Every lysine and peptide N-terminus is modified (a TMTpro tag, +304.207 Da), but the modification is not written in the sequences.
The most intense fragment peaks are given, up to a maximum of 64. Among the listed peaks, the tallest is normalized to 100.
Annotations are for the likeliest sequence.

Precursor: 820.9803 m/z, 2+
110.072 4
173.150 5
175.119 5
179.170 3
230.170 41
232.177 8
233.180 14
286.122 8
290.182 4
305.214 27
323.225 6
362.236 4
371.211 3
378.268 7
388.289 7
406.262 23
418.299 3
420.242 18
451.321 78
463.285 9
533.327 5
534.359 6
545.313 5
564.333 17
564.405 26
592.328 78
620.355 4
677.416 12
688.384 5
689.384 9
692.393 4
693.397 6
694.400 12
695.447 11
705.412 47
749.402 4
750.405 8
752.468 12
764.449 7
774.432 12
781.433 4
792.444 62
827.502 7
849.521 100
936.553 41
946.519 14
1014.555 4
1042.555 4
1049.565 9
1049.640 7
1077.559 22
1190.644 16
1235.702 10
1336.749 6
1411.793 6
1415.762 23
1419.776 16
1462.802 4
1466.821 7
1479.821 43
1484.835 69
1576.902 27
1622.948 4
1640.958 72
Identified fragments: 286.122 = internal PGM; 305.214 = intact tag; 378.268 = a1; 406.262 = b1; 451.321 = y1; 463.285 = b2; 564.333 = a3; 564.405 = y2; 592.328 = b3; 677.416 = a4; 695.447 = y3; 705.412 = b4; 752.468 = y4; 764.449 = a5; 774.432 = b5-H2O; 792.444 = b5; 849.521 = y5; 936.553 = y6; 946.519 = b7; 1049.565 = a8; 1049.640 = y7; 1077.559 = b8; 1190.644 = b9; 1235.702 = y9; 1640.958 = parent
Interpretation: TGEISPGMIK (0.99)
Formula: C60[13C]14H127N13[15N]4O21S | Backbone bonds with an ion: 9 of 9 | Species: Homo sapiens | Observed mass: 1639.946 Da

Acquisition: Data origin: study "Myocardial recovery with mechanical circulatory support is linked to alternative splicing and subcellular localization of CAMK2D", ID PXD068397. Sample: Homo sapiens. Digested with trypsin. Acquired on Q Exactive HF-X. The software merged each recognised isotope cluster into one peak at charge 1.